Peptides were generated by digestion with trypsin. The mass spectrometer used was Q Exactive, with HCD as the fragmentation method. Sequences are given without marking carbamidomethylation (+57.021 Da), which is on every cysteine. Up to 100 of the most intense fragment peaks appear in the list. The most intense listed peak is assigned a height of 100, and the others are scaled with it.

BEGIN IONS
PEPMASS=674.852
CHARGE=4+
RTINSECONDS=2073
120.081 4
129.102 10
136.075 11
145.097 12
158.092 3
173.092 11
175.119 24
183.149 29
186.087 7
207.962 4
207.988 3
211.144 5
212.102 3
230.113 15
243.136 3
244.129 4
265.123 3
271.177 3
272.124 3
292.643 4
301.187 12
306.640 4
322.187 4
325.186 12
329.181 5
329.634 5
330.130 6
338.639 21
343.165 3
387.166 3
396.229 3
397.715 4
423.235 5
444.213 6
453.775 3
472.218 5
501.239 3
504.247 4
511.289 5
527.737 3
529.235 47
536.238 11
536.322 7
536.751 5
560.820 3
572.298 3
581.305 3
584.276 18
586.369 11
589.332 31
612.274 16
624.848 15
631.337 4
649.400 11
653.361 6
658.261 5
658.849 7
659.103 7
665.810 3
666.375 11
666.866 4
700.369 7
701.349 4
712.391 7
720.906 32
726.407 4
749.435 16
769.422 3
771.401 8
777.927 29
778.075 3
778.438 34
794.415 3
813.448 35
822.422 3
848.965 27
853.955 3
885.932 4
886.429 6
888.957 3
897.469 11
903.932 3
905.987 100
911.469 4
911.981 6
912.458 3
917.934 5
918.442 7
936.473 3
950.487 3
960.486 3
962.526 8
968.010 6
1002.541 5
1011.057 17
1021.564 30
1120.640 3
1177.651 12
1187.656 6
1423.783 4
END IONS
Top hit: RGEEGM(ox)PLNAANPRPNNIYGQIIR [firm, 99%]
PTMs: oxidation on M6; Monoisotopic mass: 2695.3613 Da; Share of listed intensity explained: 57%
Marked peaks:
y16++	905.987
b5+	529.235
y14++	813.448
y12++	720.906
y13++	777.927
internal PL-CO	183.149
y15++	848.965
y1+	175.119
b6++	338.639
y18++	1011.057
y6+	749.435
b6-CH4SO+	612.274
internal PLN	325.186
y5+	586.369
Y immonium	136.075
y16-NH3++	897.469
y17++	962.526
prec-CH4SO++++ iso1	659.103
internal NA	186.087
prec-CH4SO++++	658.849
b17++ iso1	918.442
y12-NH3++	712.391
y10+	1187.656
b6-NH3++	330.130
b6-H2O+	658.261
y18-NH3++	1002.541
internal PL	211.144
b17++	917.934
b6-H2O++	329.634
b4+	472.218
y12-NH3+	1423.783
b5++	265.123
a5+	501.239
internal PLNAAN	581.305
y2-NH3+	271.177
y1-NH3+	158.092
b10-NH3++	527.737
b7++	387.166
y13-NH3++	769.422
internal NP	212.102